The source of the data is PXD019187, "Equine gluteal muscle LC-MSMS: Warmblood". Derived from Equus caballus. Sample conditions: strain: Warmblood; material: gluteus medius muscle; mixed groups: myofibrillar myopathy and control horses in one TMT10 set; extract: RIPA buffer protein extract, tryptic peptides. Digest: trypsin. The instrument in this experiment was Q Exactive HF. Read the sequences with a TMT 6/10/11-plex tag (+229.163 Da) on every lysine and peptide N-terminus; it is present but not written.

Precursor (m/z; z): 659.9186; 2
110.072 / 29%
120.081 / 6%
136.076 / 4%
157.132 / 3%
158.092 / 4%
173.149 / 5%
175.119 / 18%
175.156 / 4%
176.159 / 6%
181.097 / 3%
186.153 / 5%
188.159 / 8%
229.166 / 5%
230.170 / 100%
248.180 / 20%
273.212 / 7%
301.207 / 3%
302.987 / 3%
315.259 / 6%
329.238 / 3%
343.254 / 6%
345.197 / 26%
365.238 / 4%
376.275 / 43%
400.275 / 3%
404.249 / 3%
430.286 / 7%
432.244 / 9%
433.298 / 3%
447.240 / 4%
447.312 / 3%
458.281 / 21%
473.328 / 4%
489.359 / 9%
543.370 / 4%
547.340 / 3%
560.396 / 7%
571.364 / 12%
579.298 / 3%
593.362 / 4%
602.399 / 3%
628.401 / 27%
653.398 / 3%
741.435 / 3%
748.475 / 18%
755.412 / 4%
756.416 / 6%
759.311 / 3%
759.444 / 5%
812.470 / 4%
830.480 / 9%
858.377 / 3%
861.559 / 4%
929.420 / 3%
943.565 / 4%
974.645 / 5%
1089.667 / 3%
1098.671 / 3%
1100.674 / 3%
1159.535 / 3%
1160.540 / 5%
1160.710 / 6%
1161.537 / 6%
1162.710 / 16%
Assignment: DLISTAIK, probability 99%
Chemical formula: C54[13C]8H109N11[15N]2O17
Precursor mass error: -3.6 ppm
Explained intensity: 50%
Organism: Equus caballus
Precursor neutral mass: 1317.823 Da
Order taken from the database: S4-T5
Annotation: 230.170 is whole tag; 345.197 is b_1+; 376.275 is y_1+; 430.286 is a_2+; 458.281 is b_2+; 489.359 is y_2+; 543.370 is a_3+; 560.396 is y_3+; 571.364 is b_3+; 741.435 is b_5-H2O+; 748.475 is y_5+; 759.444 is b_5+; 812.470 is b_6-H2O+; 830.480 is b_6+; 861.559 is y_6+; 943.565 is b_7+; 974.645 is y_7+